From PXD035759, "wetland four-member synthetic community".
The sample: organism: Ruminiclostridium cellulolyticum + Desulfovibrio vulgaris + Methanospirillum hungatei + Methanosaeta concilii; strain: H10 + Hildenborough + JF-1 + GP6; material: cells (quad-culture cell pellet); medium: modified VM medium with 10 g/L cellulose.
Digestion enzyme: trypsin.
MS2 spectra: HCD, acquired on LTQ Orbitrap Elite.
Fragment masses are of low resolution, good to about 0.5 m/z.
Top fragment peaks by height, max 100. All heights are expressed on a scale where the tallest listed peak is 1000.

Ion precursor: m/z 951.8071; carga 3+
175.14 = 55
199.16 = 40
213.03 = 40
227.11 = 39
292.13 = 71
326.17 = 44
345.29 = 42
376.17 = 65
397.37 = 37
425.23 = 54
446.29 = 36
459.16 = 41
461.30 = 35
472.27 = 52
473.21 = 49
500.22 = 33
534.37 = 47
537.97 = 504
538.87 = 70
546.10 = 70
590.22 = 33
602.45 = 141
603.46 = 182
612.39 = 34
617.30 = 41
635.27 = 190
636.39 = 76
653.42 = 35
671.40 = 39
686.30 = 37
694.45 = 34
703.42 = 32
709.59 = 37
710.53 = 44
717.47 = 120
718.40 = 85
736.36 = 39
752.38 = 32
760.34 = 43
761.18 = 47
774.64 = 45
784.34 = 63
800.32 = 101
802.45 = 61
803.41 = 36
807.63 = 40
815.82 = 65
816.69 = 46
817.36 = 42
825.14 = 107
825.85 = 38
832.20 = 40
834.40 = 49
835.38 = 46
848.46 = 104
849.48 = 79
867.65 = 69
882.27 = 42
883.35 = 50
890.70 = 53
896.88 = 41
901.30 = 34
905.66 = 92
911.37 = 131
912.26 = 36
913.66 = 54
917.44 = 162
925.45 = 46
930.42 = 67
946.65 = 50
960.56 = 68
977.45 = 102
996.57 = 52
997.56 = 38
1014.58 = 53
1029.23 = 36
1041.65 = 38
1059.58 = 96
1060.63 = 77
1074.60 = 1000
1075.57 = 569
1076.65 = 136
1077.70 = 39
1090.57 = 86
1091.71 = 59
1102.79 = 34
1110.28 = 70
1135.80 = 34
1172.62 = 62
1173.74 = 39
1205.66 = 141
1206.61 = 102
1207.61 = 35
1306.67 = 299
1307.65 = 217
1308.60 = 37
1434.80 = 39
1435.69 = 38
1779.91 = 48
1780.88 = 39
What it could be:
- YKELTPDLVIM[Oxidation]DITMPEMDGVTAVR, secure
PTMs: oxidation on M11; Elemental formula: C124H205N29O41S3; Matched intensity: 58%; Cleavages seen: 17 of 24; From protein: Stage 0 sporulation protein A homolog (Ccel_2037, B8I3P0); Residues: 43-67; Organism: Ruminiclostridium cellulolyticum; Neutral mass: 2852.399 Da; Order not fixed by the main ion series: Y1-K2, E3-L4, P6-L8, M11-D12, G20-V21, A23-V24
Annotated peaks: 175.14 = y1, 292.13 = b2, 345.29 = y3, 446.29 = y4, 534.37 = b4, 537.97 = y10(2+), 602.45 = y6, 603.46 = y11(2+), 635.27 = b5, 636.39 = b5 M+1, 710.53 = y13(2+), 717.47 = y7, 774.64 = b13(2+), 825.14 = b14(2+), 848.46 = y8, 960.56 = b8, 977.45 = y9, 1041.65 = b9-H2O, 1059.58 = b9, 1060.63 = b9 M+1, 1074.60 = y10, 1075.57 = y10 M+1, 1110.28 = y20(2+), 1172.62 = b10, 1173.74 = b10 M+1, 1205.66 = y11, 1206.61 = y11 M+1, 1306.67 = y12, 1307.65 = y12 M+1, 1434.80 = b12, 1435.69 = b12 M+1, 1779.91 = b15, 1780.88 = b15 M+1